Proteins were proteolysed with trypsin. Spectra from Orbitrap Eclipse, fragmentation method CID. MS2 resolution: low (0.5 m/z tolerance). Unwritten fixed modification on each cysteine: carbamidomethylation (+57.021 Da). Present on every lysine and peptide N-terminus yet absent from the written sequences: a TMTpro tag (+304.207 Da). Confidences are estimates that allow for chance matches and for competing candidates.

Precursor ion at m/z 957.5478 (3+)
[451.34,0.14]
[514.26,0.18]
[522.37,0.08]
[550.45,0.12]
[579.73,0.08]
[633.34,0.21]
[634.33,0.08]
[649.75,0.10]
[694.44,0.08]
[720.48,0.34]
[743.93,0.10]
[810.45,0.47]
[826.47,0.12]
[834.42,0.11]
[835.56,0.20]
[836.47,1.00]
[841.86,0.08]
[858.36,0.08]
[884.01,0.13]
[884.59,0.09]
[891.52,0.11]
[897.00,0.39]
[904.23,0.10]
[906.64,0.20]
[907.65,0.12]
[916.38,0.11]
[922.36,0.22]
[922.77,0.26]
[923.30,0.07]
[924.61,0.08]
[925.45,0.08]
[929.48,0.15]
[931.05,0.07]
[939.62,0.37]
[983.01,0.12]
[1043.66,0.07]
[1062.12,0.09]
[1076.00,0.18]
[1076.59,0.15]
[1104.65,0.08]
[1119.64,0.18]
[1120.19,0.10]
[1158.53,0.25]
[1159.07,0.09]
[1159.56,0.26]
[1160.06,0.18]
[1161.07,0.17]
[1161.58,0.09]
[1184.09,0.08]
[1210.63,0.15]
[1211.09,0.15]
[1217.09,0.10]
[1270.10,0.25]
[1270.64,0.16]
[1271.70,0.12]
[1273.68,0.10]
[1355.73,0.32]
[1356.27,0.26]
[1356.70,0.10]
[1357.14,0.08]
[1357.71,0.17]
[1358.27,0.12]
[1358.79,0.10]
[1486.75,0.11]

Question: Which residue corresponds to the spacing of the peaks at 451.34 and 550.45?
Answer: The residue matching the gap of 99.11 is valine (V), residue mass 99.07.

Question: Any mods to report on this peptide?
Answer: Modifications to report: none.

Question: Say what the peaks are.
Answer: 451.34 [y1] | 550.45 [y2] | 720.48 [y4] | 906.64 [y5] | 1043.66 [y6] | 522.37 [y6++] | 1119.64 [y18++] | 1184.09 [y20++] | 633.34 [b4] | 694.44 [b12++] | 1486.75 [b13] | 743.93 [b13++] | 983.01 [b17++] | 1076.00 [b18++] | 1104.65 [b19++] | 1161.58 [b20++] | 1210.63 [b21++] | 1158.53 [b9 or y7] | 634.33 [b4 isotope] | 907.65 [y5 isotope]

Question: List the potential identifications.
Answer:
1. AEGAPDTVITGAVIIDHWGIVK [99%]

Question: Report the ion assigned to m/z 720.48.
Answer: Ion y4 is the peak at m/z 720.48: the last 4 residues (GIVK), charge 1+.